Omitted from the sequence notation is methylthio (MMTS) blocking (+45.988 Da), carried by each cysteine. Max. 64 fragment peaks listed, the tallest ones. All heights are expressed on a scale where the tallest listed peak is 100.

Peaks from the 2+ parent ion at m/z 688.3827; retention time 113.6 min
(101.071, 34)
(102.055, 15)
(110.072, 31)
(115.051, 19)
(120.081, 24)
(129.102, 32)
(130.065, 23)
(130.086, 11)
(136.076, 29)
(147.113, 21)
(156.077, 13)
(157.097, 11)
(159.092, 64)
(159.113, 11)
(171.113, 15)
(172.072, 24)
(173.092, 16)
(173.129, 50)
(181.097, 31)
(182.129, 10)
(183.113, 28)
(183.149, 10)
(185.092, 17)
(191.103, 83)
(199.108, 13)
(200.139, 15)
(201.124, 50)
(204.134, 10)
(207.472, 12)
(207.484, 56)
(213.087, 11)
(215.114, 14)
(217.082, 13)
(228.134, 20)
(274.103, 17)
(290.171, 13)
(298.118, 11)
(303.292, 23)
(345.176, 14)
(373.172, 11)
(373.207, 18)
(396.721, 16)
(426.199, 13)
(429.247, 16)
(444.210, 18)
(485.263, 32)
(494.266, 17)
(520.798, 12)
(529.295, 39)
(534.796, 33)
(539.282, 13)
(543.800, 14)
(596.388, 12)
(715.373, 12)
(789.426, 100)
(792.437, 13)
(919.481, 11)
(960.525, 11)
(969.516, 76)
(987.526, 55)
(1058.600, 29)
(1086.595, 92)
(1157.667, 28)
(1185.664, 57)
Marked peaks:
mz,ion
191.10,y2
290.17,y3
789.43,b7
987.53,b9
494.27,b9^2
1086.60,b10
543.80,b10^2
1185.66,b11
173.09,y2-H2O
969.52,b9-H2O
485.26,b9-H2O^2
534.80,b10-H2O^2
1058.60,a10
1157.67,a11
102.06,imm. E
120.08,imm. F
Rank 1: RVLGFSEPTVVTA
Certainty: medium, 70%
Measured neutral mass: 1374.751 Da

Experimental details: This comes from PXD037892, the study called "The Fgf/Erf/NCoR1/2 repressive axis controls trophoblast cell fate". Species of origin: Mus musculus. Proteins were digested with trypsin. Method used for fragmentation: HCD.